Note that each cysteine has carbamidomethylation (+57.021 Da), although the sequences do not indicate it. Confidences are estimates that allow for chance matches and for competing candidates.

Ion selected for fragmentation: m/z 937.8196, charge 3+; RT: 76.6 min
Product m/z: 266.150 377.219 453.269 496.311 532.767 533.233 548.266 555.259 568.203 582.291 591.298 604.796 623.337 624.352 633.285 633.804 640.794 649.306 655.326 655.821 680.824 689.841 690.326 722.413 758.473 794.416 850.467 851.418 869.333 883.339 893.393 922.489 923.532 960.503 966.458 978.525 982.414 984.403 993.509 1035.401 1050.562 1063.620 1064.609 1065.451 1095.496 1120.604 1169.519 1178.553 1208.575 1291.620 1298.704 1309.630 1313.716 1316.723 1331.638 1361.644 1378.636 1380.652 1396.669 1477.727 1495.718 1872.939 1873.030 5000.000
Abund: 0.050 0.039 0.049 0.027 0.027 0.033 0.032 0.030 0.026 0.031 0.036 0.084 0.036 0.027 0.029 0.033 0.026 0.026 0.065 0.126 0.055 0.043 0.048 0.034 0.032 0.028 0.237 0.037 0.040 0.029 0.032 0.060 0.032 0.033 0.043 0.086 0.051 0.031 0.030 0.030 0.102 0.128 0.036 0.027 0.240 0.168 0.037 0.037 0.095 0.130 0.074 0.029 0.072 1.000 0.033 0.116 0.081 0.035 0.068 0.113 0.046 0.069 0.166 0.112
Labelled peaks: 623.337 is y5; 722.413 is y6 +V; 850.467 is y7 +Q; 978.525 is y8 +Q; 1120.604 is y10 +AA; 1316.723 is y12 +PV; 851.418 is b8; 966.458 is b9 +D; 1095.496 is b10 +E; 1208.575 is b11 +I; 604.796 is b11^2; 1309.630 is b12 +T; 655.326 is b12^2; 1396.669 is b13 +S; 1495.718 is b14 +V; 377.219 is y3-H2O; 960.503 is y8-H2O; 1298.704 is y12-H2O; 1291.620 is b12-H2O; 1378.636 is b13-H2O; 689.841 is b13-H2O^2; 1477.727 is b14-H2O
Proposed peptide: LLVDSGHEDEITSVPVAAQQVEVFTK
Confidence: good
Runners-up: none
Mods: none | Elemental formula: C124H199N31O43 | Theoretical neutral mass: 2810.4338 Da | Matched intensity: 57% | Precursor neutral mass: 2810.437 Da

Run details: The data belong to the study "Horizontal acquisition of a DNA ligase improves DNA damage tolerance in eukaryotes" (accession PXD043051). Source species: Adineta vaga. Experimental condition: material: whole animal soluble protein extract. Cleaved with trypsin. Data were collected on timsTOF Pro.